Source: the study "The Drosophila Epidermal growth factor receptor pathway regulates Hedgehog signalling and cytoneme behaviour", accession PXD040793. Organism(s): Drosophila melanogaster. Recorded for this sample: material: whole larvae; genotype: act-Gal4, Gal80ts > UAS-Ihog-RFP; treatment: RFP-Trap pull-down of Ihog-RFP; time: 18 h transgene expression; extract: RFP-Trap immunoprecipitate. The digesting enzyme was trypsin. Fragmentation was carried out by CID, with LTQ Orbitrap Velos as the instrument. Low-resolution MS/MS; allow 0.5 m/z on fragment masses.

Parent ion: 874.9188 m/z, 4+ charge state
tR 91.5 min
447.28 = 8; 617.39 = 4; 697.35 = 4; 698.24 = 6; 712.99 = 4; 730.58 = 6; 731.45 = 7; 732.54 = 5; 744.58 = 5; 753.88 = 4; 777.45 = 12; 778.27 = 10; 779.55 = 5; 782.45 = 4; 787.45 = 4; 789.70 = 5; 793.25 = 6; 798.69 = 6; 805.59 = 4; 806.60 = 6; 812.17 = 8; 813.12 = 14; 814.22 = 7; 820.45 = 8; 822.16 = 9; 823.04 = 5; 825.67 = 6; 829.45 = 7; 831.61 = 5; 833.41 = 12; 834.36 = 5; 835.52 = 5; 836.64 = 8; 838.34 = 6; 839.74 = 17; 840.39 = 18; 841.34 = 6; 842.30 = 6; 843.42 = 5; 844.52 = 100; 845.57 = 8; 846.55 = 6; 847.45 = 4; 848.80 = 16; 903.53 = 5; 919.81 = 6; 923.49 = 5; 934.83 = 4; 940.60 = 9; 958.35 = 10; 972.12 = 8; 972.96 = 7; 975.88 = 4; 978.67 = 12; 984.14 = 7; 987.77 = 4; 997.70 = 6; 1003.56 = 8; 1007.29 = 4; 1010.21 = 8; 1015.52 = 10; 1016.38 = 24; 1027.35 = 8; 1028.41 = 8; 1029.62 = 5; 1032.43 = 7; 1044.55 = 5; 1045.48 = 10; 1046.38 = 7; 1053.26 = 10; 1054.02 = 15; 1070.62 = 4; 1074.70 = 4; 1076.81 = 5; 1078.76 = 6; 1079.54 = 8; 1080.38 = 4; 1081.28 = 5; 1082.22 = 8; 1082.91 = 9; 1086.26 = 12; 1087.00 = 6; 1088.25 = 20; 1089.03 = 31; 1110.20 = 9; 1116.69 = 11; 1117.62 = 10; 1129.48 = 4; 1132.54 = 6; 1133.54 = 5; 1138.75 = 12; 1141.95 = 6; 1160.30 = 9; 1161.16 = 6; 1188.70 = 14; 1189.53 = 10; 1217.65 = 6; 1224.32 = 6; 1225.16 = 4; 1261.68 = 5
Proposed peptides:
1. KEAESC[Carbamidomethyl]DC[Carbamidomethyl]LQGFQLTH[Carbamidomethyl]SLGGGTGSGMGTLLISK | very weak
2. KEAESC[Carbamidomethyl]DC[Carbamidomethyl]LQGFQLTHSLGGGTGSGM[Carbamidomethyl]GTLLISK | very weak
3. KE[Carbamidomethyl]AESC[Carbamidomethyl]DC[Carbamidomethyl]LQGFQLTHSLGGGTGSGMGTLLISK | very weak
4. KEAE[Carbamidomethyl]SC[Carbamidomethyl]DC[Carbamidomethyl]LQGFQLTHSLGGGTGSGMGTLLISK | very weak
Precursor neutral mass: 3495.646 Da
Marked peaks, taking the likeliest candidate:
  731.45 y7
  777.45 b13^2
  820.45 b7
  844.52 y8-H2O
  845.57 y8-H2O 13C
  1110.20 y22^2 or b19^2
  1138.75 y23^2 or b20^2